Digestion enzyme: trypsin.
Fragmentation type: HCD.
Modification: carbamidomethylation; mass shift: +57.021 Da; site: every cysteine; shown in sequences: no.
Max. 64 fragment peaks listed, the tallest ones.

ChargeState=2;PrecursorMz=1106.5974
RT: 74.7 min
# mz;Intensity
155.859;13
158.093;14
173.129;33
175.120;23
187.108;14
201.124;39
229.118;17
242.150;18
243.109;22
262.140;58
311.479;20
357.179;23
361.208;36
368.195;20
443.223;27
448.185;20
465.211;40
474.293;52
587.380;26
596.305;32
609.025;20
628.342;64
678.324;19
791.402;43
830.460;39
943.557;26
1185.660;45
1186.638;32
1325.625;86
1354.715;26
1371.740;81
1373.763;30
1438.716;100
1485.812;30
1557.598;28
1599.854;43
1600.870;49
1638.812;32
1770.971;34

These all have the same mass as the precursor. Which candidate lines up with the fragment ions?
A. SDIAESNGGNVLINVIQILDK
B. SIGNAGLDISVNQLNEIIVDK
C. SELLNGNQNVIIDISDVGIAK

Selected: B, SIGNAGLDISVNQLNEIIVDK. Matches among the b and y ions: 1 for A, 11 for B and 0 for C.

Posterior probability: 0.99
Explained peaks: {"262.140": "y2", "361.208": "y3", "474.293": "y4", "587.380": "y5", "830.460": "y7", "943.557": "y8", "1185.660": "y10", "1371.740": "y12", "1599.854": "y14", "201.124": "b2", "443.223": "b5", "1354.715": "y12-NH3", "596.305": "b7-NH3", "173.129": "a2", "187.108": "int(SV)", "229.118": "int(LD)", "242.150": "int(QL)", "243.109": "int(NQ)", "357.179": "int(LNE)", "1600.870": "y14 13C"}